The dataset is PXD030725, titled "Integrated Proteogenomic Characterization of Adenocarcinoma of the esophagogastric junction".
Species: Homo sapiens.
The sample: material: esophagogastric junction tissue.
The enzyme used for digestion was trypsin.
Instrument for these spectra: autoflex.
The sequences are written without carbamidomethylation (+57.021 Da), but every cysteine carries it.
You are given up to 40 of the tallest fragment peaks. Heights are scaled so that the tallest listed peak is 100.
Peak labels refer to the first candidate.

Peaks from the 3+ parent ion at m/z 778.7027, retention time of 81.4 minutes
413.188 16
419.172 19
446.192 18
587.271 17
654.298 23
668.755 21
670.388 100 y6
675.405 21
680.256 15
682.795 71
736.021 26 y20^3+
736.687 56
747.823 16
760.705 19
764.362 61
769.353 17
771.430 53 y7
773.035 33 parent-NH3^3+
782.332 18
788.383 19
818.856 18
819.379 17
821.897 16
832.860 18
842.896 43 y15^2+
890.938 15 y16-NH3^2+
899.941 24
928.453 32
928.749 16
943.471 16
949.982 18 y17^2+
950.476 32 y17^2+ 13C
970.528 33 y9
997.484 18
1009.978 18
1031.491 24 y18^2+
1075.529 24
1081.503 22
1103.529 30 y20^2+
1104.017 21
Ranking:
  GAGSYTIMVLFADQATPTSPIR plus a calcium ion in place of two protons (+37.947 Da), site not determined [uncertain]